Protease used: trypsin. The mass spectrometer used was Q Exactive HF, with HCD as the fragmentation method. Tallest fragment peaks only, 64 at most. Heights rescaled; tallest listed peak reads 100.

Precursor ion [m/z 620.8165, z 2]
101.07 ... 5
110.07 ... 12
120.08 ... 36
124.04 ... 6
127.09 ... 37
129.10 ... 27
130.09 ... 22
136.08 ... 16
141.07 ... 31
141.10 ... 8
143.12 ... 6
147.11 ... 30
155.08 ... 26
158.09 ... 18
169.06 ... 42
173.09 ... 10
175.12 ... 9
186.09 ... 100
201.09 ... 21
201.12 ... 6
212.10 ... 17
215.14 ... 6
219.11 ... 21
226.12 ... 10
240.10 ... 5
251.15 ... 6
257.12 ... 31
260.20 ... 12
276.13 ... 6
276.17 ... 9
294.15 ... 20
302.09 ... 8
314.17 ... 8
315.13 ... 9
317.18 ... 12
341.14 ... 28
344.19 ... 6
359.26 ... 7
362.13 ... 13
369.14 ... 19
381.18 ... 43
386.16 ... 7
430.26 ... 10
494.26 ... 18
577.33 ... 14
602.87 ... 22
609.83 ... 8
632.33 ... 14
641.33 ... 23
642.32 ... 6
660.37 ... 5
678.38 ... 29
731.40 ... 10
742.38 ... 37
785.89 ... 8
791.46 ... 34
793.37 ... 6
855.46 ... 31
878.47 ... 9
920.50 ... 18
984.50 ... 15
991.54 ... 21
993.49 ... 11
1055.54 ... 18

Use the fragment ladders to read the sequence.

Taking the precursor at m/z 620.8165 with its charge of 2+, we get a neutral mass of 1239.618 Da.

y series (read from the C-terminus; start 19.018, water plus a proton):
y1 147.11: +128.09 = K
y2 294.15: +147.04 = M(+15.99)
y3 381.18: +87.03 = S
y4 494.26: +113.08 = L/I
y5 641.33: +147.07 = F
y6 742.38: +101.05 = T
y7 855.46: +113.08 = L/I
y8 984.50: +129.04 = E
y9 1055.54: +71.04 = A
From the end of the y ladder to the whole peptide (MH+): 185.09 = a mass that would fit A + N, or G + Q

Here is the b series, read from the N-terminus and starting from a proton (1.007):
b2 186.09: +185.08 = a mass that would fit A + N, or G + Q
b3 257.12: +71.03 = A
b4 386.16: +129.04 = E

Combined: <185.08>AELTFLSM(+15.99)K. These steps give only the mass of each gap. L = Leu or Ile.

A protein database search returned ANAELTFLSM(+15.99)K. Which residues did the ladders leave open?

185.08: AN, 185.080 by calculation
Its calculated mass is 1239.617 Da, and the precursor gives 1239.618.

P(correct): 99%
Ions assigned:
- 120.08: Imm-F
- 129.10: y1-H2O
- 130.09: y1-NH3
- 147.11: y1
- 158.09: a2
- 169.06: b2-NH3
- 173.09: int. AE-CO
- 186.09: b2
- 201.09: int. AE
- 201.12: int. LS
- 215.14: int. LT
- 240.10: b3-NH3
- 257.12: b3
- 276.13: y2-H2O
- 294.15: y2
- 314.17: int. AEL
- 315.13: int. NAE
- 317.18: y3-CH4SO
- 369.14: b4-NH3
- 381.18: y3
- 386.16: b4
- 430.26: y4-CH4SO
- 494.26: y4
- 577.33: y5-CH4SO
- 641.33: y5
- 678.38: y6-CH4SO
- 742.38: y6
- 791.46: y7-CH4SO
- 855.46: y7
- 920.50: y8-CH4SO
- 984.50: y8
- 991.54: y9-CH4SO
- 1055.54: y9